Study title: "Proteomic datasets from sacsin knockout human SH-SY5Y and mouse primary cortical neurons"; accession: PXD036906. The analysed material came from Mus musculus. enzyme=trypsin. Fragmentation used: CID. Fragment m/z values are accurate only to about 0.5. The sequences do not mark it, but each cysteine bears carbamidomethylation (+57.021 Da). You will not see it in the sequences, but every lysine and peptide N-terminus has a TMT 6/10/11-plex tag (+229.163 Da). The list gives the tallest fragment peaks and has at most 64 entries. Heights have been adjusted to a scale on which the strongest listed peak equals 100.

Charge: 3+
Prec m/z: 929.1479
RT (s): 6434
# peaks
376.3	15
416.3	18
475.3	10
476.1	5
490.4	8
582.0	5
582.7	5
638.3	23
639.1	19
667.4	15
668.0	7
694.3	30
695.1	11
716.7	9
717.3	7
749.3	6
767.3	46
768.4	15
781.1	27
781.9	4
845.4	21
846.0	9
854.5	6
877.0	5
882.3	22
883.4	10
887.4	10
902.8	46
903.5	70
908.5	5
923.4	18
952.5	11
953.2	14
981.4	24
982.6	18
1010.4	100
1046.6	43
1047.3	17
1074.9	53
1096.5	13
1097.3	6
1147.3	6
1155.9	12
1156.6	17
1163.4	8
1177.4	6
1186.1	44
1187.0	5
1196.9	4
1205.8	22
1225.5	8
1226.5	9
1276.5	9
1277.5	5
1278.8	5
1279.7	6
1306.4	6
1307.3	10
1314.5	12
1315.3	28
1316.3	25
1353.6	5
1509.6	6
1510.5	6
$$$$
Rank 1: ADYDREALLGVQEDVDEYVK (99%)
Modified residues: only the fixed ones; Chemical formula: C117[13C]8H195N27[15N]2O42; Calculated mass: 2784.4223 Da; Matched intensity: 68%; Bonds covered: 15 of 19; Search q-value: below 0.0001; Source protein: Reticulocalbin-2 (Rcn2, Q8BP92); Protein positions: 40-59; Organism: Mus musculus; Measured neutral mass: 2784.422 Da; Residues whose order the peaks leave open: A1-D2, Y3-D4, R5-E6, A7-L8
Peak identities: y1 at 376.3 | y2 at 475.3 | y3 at 638.3 | y4 at 767.3 | y5 at 882.3 | y6 at 981.4 | y7 at 1096.5 | y8 at 1225.5 | y9 at 1353.6 | y11 at 1509.6 | y16(2+) at 1046.6 | y18(2+) at 1186.1 | b2 at 416.3 | b4 at 694.3 | b6(2+) at 490.4 | b8 at 1163.4 | b9 at 1276.5 | b10(2+) at 667.4 | b11(2+) at 716.7 | b12(2+) at 781.1 | b13(2+) at 845.4 | b14(2+) at 902.8 | b15(2+) at 952.5 | b16(2+) at 1010.4 | b17(2+) at 1074.9 | b18(2+) at 1155.9 | b19(2+) at 1205.8 | y4-H2O at 749.3 | b4 isotope at 695.1 | y4 isotope at 768.4 | y5 isotope at 883.4 | y6 isotope at 982.6 | y7 isotope at 1097.3 | b9 isotope at 1277.5 | y11 isotope at 1510.5